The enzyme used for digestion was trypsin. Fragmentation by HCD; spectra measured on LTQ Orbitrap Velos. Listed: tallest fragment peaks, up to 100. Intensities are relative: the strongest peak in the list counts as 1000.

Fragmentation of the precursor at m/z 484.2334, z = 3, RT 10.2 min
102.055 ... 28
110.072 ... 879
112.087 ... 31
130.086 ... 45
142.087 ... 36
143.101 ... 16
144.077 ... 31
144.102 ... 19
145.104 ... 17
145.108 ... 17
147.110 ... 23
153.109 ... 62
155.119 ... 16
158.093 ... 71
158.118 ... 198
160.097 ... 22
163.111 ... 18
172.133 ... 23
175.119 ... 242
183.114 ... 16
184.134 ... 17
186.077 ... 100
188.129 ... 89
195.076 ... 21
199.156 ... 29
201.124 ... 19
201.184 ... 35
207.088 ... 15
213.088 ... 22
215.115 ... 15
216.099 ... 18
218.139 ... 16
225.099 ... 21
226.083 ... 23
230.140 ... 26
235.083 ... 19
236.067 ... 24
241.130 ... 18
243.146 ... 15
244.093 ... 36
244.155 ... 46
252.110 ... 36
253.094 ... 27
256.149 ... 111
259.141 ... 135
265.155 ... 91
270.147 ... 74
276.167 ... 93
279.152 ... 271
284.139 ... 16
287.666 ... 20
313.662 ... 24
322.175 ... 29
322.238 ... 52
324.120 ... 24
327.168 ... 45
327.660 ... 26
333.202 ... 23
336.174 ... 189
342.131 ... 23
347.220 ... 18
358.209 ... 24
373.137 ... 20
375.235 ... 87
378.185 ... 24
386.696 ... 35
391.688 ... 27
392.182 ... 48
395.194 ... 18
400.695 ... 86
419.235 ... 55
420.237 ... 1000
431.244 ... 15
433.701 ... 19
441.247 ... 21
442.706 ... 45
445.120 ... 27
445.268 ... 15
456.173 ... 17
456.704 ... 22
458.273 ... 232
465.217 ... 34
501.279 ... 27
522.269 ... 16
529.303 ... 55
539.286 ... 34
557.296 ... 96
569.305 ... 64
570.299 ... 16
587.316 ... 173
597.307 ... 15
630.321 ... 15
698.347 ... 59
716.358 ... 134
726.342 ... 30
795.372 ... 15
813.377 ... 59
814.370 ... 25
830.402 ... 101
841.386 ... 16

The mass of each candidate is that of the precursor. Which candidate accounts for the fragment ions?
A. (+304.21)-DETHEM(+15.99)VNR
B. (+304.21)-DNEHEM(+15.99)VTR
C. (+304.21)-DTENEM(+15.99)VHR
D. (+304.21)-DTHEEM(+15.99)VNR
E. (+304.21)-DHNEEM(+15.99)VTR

Candidate E: (+304.21)-DHNEEM(+15.99)VTR. In terms of matched b and y ions, the counts are 2 for A, 8 for B, 2 for C, 2 for D and 10 for E.

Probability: 0.99
Fragment matches: 102.055 immonium E | 110.072 immonium H | 112.087 immonium R-NH3 | 158.093 y1-NH3 | 175.119 y1 | 183.114 internal VT-H2O | 201.124 internal VT | 216.099 internal NE-CO | 226.083 internal NE-H2O | 244.093 internal NE | 252.110 internal HN | 259.141 y2-NH3 | 270.147 b2-H2O 2+ | 276.167 y2 | 279.152 b2 2+ | 327.168 b3-H2O 2+ | 327.660 b3-NH3 2+ | 336.174 b3 2+ | 358.209 y3-NH3 | 373.137 internal NEE | 375.235 y3 | 391.688 b4-H2O 2+ | 392.182 b4-NH3 2+ | 400.695 b4 2+ | 420.237 b1 | 456.704 b5-NH3 2+ | 458.273 y4-CH4SO | 465.217 b5 2+ | 522.269 y4 | 529.303 a2 | 539.286 b2-H2O | 557.296 b2 | 587.316 y5-CH4SO | 716.358 y6-CH4SO | 830.402 y7-CH4SO